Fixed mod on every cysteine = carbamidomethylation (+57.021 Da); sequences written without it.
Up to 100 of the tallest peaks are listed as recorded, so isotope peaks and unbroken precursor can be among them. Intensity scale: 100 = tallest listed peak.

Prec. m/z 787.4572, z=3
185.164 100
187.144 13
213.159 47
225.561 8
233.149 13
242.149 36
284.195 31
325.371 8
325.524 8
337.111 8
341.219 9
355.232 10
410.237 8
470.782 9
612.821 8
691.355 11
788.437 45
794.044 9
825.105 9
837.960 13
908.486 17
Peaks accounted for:
185.164: a2
213.159: b2
233.149: y2
242.149: IQ internal
284.195: b3
341.219: IQV internal
355.232: b4
410.237: PAIQ internal
Rank 1: VIAAVISDFVKPEIHPAIQVTL (confidence 0.60); alternatively something unlisted (confidence 0.40)
Observed mass: 2359.350 Da

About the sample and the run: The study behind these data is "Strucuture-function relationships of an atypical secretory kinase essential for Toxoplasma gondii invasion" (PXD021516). The sample was taken from Toxoplasma gondii GT1. The protease here was trypsin. Instrument of acquisition: Q Exactive Plus.